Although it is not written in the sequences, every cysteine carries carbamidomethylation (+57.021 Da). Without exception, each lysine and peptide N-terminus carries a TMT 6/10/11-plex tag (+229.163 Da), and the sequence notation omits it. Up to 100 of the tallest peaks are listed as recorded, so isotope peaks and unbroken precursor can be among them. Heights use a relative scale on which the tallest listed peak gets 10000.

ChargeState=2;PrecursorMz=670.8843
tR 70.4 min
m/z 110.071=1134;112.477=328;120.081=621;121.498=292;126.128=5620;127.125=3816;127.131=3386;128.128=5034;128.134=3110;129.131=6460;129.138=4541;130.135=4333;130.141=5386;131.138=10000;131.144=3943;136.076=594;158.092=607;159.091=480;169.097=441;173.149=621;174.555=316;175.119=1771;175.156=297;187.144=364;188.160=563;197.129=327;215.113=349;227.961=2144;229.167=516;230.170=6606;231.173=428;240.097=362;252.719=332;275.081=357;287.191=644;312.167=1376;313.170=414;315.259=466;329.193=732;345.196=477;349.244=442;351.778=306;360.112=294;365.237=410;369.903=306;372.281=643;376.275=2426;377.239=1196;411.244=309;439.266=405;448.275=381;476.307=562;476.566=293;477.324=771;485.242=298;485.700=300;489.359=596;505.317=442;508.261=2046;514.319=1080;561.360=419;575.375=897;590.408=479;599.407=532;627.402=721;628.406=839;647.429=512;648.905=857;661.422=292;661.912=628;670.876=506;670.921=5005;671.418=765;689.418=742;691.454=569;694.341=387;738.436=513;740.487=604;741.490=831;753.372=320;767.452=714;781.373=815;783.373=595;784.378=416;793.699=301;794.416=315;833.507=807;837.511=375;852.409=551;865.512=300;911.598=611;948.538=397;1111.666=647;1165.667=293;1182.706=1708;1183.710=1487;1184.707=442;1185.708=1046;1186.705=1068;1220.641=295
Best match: YDWSALK (0.99)
PTMs: only the fixed ones; Formula: C58[13C]8H99N11[15N]2O16; Error: -0.1 ppm; Explained intensity: 60%; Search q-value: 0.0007; Measured neutral mass: 1339.754 Da
Identified fragments:
131.138  tag reporter
230.170  intact tag
129.131  tag reporter
126.128  tag reporter
130.141  tag reporter
128.128  tag reporter
129.138  tag reporter
130.135  tag reporter
131.144  tag reporter
127.125  tag reporter
127.131  tag reporter
128.134  tag reporter
376.275  y1
508.261  b2
781.373  b4
833.507  y5
489.359  y2
136.076  immonium Y
852.409  b5
647.429  y4
159.091  immonium W
231.173  intact tag 13C
365.237  a1
948.538  y6
694.341  b3
753.372  a4

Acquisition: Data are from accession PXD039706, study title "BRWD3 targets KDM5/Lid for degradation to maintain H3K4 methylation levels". Sample origin: Drosophila melanogaster. The sample: material: embryos; time: 18-24 h after egg laying; extract: anti-HA immunoprecipitation; mixed conditions: BRWD3-HA IP and Oregon-R control IP, 3 replicates each. Proteolytic enzyme: trypsin. The peptide ions were fragmented by HCD; the mass spectrometer was Orbitrap Fusion.